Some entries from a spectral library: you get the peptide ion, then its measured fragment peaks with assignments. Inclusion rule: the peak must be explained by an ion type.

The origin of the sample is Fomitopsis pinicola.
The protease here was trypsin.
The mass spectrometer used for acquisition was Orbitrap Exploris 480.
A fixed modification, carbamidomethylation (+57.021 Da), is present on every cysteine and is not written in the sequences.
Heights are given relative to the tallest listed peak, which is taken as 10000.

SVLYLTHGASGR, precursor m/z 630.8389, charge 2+
"136.076","2270"[imm Y] "159.113","7957"[a2] "175.119","2727"[y1] "187.108","9414"[b2] "249.160","2082"[internal LY-CO] "277.156","3012"[internal LY] "292.649","1694"[y6^2+] "300.192","6142"[b3]
"343.174","1505"[y7^2+] "447.229","5381"[y5] "463.253","887"[b4] "481.247","3353"[y9^2+] "537.792","3469"[y10^2+] "584.290","5875"[y6] "587.320","1660"[y11^2+] "685.338","10000"[y7]
"798.418","8657"[y8] "961.491","7612"[y9] "1074.552","3998"[y10]
Reliability: very strong